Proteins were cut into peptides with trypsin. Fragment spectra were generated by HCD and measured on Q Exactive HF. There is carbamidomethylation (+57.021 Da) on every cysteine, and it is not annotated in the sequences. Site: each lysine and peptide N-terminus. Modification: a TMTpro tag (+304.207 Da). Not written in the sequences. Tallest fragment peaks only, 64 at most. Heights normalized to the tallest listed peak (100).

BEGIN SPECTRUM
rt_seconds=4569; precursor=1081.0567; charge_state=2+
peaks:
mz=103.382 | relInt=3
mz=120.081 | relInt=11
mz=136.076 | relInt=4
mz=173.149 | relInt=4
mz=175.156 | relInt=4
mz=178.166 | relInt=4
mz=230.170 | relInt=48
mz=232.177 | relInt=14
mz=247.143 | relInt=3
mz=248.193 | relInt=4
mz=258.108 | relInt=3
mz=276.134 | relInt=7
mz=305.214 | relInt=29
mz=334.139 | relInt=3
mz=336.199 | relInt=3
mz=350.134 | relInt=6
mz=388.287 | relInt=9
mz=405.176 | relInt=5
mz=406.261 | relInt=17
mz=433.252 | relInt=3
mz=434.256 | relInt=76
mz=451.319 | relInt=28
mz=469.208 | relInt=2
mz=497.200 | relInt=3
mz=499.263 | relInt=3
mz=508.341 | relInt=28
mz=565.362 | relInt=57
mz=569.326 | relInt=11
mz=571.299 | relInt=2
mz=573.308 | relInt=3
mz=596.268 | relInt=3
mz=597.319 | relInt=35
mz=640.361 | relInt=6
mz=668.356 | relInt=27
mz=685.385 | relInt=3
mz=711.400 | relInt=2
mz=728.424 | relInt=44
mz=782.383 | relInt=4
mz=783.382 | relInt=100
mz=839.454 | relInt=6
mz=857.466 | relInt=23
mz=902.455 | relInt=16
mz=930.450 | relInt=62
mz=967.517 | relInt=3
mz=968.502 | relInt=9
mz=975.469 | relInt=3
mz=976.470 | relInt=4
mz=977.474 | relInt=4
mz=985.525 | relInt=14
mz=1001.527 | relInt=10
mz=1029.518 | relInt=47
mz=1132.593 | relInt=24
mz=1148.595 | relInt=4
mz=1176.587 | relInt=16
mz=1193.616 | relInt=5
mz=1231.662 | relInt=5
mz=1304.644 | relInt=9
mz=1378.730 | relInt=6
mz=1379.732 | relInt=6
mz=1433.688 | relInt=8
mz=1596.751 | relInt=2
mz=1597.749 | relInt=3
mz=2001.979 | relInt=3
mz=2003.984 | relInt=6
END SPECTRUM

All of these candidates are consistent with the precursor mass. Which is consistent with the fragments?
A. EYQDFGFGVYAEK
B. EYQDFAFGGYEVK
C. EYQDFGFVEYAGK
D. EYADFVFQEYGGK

D, peptide EYADFVFQEYGGK.

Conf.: almost certain
Marked peaks: 120.081 immonium F, 136.076 immonium Y, 247.143 int(FV), 258.108 int(QE), 276.134 int(FQ), 305.214 whole tag, 334.139 int(ADF), 350.134 int(YAD), 405.176 int(FQE), 406.261 a1, 434.256 b1, 451.319 y1, 497.200 int(YADF), 508.341 y2, 565.362 y3, 569.326 a2, 597.319 b2, 640.361 a3, 668.356 b3, 711.400 y4-NH3, 728.424 y4, 783.382 b4, 839.454 y5-H2O, 857.466 y5, 902.455 a5, 930.450 b5, 967.517 y6-H2O, 968.502 y6-NH3, 985.525 y6, 1001.527 a6, 1029.518 b6, 1132.593 y7, 1148.595 a7, 1176.587 b7, 1231.662 y8, 1304.644 b8, 1378.730 y9, 1379.732 y9 iso1, 1433.688 b9, 1596.751 b10, 1597.749 b10 iso1